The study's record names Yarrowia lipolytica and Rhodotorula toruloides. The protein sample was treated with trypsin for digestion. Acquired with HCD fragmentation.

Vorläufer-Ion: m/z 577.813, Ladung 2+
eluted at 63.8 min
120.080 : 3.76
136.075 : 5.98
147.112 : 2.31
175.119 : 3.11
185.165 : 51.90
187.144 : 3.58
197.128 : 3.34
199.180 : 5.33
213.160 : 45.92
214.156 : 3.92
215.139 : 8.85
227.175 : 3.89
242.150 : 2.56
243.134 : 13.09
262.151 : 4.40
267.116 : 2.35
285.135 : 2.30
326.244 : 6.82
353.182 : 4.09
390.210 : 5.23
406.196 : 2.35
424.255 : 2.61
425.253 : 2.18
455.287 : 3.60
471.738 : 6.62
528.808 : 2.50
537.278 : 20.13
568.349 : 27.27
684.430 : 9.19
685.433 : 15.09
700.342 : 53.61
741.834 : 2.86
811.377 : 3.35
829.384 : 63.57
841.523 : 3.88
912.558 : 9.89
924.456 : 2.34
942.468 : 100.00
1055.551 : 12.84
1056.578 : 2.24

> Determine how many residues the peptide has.
A total of 9 residues.

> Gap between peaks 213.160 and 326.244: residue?
Taking the difference yields 113.084, in agreement with leucine or isoleucine (L/I), residue mass 113.084.

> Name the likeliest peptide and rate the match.
VLLEYFQSR, high

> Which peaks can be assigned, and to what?
Imm-F (120.080); Imm-Y (136.075); y_1 (175.119); a_2 (185.165); int LL-CO (199.180); b_2 (213.160); int LE-CO (215.139); int LL (227.175); int LE (243.134); y_2 (262.151); b_3 (326.244); y_3 (390.210); int LEY (406.196); b_4 (455.287); y_7++ (471.738); y_4 (537.278); y_5 (700.342); y_6-H2O (811.377); y_6 (829.384); y_7-H2O (924.456); y_7 (942.468); y_8 (1055.551)